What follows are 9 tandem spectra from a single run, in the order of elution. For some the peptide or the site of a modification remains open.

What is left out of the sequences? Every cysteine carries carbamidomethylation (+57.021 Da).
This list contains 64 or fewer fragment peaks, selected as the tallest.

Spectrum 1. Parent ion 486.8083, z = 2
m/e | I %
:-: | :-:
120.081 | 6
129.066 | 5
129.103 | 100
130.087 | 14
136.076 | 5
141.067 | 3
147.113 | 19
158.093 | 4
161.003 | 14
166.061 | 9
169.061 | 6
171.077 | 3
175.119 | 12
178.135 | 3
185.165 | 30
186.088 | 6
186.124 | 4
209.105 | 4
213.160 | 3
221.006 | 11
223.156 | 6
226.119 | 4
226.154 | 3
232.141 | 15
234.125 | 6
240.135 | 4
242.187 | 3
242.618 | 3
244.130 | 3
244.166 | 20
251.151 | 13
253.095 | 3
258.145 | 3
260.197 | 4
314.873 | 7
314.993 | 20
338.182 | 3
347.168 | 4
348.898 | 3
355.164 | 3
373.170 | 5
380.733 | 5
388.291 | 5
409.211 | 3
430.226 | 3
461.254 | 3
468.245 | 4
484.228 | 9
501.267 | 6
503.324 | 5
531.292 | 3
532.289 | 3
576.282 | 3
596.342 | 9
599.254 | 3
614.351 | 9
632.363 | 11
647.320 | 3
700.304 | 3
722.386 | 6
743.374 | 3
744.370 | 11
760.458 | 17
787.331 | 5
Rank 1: VIKEDKLK (0.95)
PTMs: none
Mass error: +0.5 ppm
Intensity explained: 45%
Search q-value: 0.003
Stretches of unproven order: V1-I2
Assigned peaks:
  129.103 y1-H2O
  130.087 y1-NH3
  147.113 y1
  185.165 a2
  213.160 b2
  242.187 y2-H2O
  260.197 y2
  355.164 internal KED-H2O
  373.170 internal KED
  380.733 y6++
  388.291 y3
  501.267 internal KEDK
  503.324 y4
  614.351 y5-H2O
  632.363 y5
  760.458 y6

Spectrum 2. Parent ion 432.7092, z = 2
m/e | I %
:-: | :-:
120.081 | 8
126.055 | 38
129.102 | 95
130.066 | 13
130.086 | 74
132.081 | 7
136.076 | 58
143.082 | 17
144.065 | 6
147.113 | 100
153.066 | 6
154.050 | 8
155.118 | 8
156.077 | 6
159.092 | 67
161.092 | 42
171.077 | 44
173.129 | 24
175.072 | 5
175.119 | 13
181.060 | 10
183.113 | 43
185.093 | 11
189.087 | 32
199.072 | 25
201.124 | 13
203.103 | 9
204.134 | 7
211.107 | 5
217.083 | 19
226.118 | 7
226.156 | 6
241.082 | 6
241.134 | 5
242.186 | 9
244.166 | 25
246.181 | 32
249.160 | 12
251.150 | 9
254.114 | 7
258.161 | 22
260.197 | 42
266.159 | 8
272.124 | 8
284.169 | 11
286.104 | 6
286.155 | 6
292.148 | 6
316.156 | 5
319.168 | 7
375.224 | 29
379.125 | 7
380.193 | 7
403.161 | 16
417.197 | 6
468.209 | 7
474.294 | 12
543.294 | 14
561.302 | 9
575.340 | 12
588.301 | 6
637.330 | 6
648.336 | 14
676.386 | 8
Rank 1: ESSEWVK (0.40)
Assigned peaks:
  129.102 y1-H2O
  130.086 y1-NH3
  147.113 y1
  159.092 imm. W
  189.087 a2
  199.072 b2-H2O
  217.083 b2
  246.181 y2
  286.104 b3-H2O
  316.156 y5-NH3++
  403.161 internal SEW
  543.294 y4-H2O
  561.302 y4
  648.336 y5

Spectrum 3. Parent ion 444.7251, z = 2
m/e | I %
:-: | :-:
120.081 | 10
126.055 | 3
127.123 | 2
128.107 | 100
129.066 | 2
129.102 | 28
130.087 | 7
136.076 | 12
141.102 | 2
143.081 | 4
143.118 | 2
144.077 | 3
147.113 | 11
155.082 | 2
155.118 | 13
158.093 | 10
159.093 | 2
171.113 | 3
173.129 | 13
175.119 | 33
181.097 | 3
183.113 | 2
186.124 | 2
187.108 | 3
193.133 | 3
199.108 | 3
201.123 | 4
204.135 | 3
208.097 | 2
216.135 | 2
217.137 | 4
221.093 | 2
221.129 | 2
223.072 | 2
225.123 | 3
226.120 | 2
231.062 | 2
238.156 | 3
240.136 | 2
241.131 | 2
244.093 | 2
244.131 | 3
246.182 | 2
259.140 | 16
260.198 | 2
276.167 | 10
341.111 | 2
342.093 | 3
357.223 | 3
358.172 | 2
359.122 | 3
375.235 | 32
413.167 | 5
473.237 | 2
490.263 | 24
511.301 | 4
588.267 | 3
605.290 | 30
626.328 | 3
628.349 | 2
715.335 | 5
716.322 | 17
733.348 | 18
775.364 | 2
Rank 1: unknown

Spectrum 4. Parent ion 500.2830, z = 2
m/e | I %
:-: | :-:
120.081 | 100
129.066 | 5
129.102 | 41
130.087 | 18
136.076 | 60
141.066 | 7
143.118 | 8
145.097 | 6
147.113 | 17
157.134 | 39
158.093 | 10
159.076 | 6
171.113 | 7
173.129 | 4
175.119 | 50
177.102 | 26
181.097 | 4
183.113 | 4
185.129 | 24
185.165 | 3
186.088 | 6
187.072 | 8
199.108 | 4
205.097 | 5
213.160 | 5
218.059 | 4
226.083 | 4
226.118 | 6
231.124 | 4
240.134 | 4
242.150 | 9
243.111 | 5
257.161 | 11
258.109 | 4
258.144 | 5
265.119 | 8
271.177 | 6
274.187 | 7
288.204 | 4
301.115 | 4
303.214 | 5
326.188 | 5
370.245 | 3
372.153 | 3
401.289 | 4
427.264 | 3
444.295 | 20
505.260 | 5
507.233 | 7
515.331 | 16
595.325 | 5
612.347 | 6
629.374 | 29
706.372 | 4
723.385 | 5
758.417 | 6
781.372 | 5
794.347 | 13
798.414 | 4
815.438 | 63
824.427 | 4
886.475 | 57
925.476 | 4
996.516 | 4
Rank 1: no reliable match

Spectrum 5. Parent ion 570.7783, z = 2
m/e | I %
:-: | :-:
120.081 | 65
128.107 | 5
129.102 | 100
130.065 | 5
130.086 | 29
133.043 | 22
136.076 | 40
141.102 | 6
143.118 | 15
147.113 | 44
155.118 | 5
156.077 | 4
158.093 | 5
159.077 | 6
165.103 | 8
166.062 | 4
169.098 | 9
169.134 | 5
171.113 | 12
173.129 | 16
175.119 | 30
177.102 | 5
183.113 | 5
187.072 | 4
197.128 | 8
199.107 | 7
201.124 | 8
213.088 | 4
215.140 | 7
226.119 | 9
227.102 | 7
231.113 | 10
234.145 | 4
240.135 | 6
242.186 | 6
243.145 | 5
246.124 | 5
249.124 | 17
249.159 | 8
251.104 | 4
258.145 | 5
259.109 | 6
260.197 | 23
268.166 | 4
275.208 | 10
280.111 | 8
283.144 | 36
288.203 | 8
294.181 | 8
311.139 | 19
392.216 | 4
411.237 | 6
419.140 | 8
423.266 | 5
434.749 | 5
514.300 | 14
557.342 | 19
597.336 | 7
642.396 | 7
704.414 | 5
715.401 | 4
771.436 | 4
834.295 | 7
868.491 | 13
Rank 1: EFCFPANKK (0.80)
Assigned peaks:
  120.081 imm. F
  129.102 y1-H2O
  130.086 y1-NH3
  133.043 imm. C(cam)
  147.113 y1
  249.124 a2
  259.109 b2-H2O
  275.208 y2
  411.237 internal PANK
  419.140 b3-H2O
  557.342 y5
  704.414 y6
Looks chimeric with: GLTPEKPELR, 2+, precursor 570.33. Ions: b2 171.113, y1 175.119, y2 288.203, y4 514.300, y5 642.396, y6 771.436, y7 868.491

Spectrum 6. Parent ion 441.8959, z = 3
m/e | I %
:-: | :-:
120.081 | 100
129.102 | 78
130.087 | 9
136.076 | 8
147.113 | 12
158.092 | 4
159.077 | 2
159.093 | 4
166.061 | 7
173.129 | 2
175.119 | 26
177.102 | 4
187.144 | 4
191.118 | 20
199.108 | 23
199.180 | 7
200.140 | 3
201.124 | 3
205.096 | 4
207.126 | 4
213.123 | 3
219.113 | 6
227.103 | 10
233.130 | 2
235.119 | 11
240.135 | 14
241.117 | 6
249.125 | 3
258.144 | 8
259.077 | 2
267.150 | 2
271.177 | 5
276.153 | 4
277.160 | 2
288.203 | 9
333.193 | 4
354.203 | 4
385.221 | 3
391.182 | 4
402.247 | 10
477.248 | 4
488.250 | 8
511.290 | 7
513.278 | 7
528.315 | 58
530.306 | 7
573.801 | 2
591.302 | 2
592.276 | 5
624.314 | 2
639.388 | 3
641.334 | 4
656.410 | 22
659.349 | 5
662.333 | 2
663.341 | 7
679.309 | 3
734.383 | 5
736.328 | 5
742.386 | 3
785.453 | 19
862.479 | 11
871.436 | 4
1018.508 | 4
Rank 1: not identified

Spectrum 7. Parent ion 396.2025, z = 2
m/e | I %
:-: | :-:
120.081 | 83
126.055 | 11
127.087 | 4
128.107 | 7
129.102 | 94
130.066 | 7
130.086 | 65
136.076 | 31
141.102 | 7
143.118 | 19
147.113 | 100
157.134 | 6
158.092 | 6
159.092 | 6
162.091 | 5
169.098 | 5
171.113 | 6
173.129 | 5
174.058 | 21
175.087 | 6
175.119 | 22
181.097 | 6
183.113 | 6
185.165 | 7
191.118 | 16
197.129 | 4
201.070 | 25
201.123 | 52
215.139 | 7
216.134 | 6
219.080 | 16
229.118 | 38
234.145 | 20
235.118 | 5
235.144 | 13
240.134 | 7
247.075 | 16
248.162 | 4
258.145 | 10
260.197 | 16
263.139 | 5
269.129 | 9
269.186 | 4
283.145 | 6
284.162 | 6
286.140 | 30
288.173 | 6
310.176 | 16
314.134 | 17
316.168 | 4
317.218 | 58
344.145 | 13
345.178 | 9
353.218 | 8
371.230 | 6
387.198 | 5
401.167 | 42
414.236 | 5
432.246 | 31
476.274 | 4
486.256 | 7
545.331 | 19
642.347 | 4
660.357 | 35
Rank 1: MDIDGIK (0.98)
PTMs: none
Mass error: +1.2 ppm
Intensity explained: 48%
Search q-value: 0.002
Stretches of unproven order: none
Assigned peaks:
  129.102 y1-H2O
  130.086 y1-NH3
  147.113 y1
  219.080 a2
  247.075 b2
  260.197 y2
  286.140 internal IDG
  317.218 y3
  344.145 internal DID
  387.198 parent-H2O++
  401.167 internal DIDG
  414.236 y4-H2O
  432.246 y4
  545.331 y5
  642.347 y6-H2O
  660.357 y6

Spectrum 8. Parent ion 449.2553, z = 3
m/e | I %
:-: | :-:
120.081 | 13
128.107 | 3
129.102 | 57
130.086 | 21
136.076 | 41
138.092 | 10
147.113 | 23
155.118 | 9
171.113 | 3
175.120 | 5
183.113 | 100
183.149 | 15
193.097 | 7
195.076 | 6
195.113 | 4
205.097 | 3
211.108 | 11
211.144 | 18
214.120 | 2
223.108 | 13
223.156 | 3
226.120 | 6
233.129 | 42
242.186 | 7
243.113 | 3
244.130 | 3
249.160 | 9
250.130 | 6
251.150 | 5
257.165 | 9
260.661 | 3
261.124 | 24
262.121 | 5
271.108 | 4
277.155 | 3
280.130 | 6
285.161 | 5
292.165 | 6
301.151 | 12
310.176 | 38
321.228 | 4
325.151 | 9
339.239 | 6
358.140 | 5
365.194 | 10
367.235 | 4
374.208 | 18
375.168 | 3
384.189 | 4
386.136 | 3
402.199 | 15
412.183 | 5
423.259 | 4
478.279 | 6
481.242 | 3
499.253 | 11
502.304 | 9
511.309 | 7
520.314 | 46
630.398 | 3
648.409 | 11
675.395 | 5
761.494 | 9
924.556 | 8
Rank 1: unidentified

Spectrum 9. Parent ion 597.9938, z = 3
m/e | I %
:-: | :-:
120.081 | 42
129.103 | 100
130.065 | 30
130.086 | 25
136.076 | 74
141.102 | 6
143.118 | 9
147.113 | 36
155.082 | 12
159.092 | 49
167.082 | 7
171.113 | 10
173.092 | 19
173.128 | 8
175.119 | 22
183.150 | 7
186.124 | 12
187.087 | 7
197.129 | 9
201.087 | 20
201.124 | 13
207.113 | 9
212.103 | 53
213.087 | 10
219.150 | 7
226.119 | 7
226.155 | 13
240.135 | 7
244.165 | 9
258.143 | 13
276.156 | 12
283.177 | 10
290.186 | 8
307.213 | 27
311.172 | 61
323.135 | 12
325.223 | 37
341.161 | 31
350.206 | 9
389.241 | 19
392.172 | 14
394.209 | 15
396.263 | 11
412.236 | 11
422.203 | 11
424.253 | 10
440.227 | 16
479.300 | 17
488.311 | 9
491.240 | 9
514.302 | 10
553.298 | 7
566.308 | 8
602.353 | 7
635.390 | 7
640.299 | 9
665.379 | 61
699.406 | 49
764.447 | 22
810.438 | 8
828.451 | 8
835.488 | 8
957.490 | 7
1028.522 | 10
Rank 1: unassigned

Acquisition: The sample analysed here came from Treponema denticola ATCC 35405. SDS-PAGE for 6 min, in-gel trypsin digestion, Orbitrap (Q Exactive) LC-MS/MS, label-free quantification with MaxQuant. Conditions of this sample: strain: ATCC 35405. Protease: trypsin. Setup: Q Exactive, HCD.